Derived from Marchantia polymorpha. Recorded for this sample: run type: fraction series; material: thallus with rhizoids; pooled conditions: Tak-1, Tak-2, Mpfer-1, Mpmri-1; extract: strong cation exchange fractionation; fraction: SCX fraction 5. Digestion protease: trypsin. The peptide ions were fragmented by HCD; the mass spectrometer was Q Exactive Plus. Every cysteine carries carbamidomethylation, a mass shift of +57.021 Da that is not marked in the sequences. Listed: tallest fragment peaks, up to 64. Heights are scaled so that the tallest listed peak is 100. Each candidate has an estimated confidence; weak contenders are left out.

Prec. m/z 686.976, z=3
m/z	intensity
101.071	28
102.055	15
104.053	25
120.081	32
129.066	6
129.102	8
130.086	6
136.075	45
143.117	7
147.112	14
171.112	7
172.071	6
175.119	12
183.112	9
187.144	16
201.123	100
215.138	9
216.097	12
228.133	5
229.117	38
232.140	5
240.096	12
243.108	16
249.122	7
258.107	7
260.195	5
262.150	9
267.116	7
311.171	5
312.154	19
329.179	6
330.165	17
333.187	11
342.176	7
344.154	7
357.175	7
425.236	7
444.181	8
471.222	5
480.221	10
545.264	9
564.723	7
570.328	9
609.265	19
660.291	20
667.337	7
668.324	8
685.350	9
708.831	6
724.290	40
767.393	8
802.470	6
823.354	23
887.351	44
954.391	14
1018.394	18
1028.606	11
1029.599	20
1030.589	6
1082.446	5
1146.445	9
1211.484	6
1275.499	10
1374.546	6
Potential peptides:
1. DITLNGAVEQMYDEM[+15.9949]ASR (0.99)
Modified residues: oxidation on M15 | Calculated monoisotopic mass: 2057.9034 Da | Share of listed intensity explained: 79% | Bonds covered: 13 of 17 | Observed mass: 2057.906 Da | Order taken from the database: D1-I2, L4-A7
Matched peaks: a2 (201.12), Y immonium (136.08), y7 (887.35), y6 (724.29), b2 (229.12), Q immonium (101.07), M immonium (104.05), y7-CH4SO (823.35), y6-CH4SO (660.29), b3-H2O (312.15), y5 (609.27), y8 (1018.39), b3 (330.17), internal IT-CO (187.14), internal NGA (243.11), E immonium (102.06), y8-CH4SO (954.39), y1 (175.12), internal EQ-H2O (240.10), y3 (333.19), y4 (480.22), y10 (1275.50), y2 (262.15), y5-CH4SO (545.26), b7 (685.35), y9 (1146.45), internal IT (215.14), b7-NH3 (668.32), b8-NH3 (767.39), y7++ (444.18), internal EQ (258.11), internal VEQ (357.18), y9-H2O++ (564.72), internal AV-CO (143.12), internal AV (171.11), b4-H2O (425.24), internal NGAV (342.18), b7-H2O (667.34), internal NG (172.07), internal GA (129.07), internal TLN (329.18), y9-CH4SO (1082.45), internal TLN-H2O (311.17), internal LN (228.13)